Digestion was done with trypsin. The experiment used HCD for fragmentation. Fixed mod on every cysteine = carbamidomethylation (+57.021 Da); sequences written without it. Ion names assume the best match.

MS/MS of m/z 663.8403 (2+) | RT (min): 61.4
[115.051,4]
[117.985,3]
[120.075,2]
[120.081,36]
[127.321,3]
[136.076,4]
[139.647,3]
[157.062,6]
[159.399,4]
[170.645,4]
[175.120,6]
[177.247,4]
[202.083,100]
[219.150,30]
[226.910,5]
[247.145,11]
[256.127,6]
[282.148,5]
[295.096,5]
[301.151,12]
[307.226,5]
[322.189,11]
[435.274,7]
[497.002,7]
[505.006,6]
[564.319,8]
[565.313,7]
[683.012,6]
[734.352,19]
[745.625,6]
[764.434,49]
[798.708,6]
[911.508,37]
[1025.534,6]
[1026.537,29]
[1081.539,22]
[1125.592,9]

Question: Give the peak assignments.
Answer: 120.081 -> immonium F, 175.120 -> y1+, 202.083 -> b2+, 219.150 -> int. FV-CO, 247.145 -> int. FV, 301.151 -> b3+, 322.189 -> y2+, 435.274 -> y3+, 564.319 -> y4+, 764.434 -> y6+, 911.508 -> y7+, 1026.537 -> y8+, 1125.592 -> y9+

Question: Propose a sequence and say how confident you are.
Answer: SNVN[+0.9840]FVTEIFR (confidence 99%)

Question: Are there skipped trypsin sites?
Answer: Missed sites: 0.